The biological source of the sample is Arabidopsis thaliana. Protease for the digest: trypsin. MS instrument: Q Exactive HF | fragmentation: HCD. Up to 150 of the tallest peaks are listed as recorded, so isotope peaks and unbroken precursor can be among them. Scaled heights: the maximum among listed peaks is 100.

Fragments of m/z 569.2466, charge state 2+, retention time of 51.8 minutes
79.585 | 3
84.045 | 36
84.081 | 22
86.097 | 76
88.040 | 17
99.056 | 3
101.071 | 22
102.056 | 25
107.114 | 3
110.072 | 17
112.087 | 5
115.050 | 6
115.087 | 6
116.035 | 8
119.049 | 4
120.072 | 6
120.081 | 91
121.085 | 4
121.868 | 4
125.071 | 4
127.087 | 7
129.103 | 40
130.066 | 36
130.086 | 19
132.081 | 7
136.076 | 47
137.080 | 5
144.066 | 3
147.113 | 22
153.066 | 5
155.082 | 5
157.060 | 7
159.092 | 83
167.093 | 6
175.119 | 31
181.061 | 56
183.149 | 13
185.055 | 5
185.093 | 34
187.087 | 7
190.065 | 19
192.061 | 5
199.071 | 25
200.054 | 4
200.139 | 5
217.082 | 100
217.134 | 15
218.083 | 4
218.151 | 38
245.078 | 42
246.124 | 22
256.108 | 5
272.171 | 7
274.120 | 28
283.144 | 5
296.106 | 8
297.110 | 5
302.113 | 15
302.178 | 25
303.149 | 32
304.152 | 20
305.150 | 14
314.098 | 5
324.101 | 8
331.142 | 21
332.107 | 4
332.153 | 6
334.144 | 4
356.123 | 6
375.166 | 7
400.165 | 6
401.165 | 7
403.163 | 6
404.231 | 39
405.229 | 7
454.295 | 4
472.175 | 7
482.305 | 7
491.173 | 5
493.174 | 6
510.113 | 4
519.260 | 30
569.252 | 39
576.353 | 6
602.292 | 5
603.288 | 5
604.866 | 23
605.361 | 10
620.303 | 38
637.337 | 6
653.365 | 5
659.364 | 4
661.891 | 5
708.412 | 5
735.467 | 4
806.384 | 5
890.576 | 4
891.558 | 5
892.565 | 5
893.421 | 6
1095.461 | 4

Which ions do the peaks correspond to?
147.113: y1 +K
218.151: y2 +A
404.231: y3 +W
519.260: y4 +D
620.303: y5 +T
806.384: y6 +W
893.421: y7 +S
245.078: b2 +DE
332.107: b3 +S
129.103: y1-H2O
130.086: y1-NH3
200.139: y2-H2O
602.292: y5-H2O
314.098: b3-H2O
88.040: a1
217.082: a2
569.252: parent^2+
375.166: int(SWT)
403.163: int(ESW)
84.045: Imm-E-H2O
84.081: Imm-K-NH3
102.056: Imm-E
159.092: Imm-W
218.083: a2 13C

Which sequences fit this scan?
DESWTDWAK, almost certain, 99%

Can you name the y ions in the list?
y1, y2, y3, y4, y5, y6 and y7.

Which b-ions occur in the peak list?
b2 and b3.

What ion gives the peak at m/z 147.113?
The annotation at m/z 147.113 is y1, which stands for the last residue (K), charge 1+.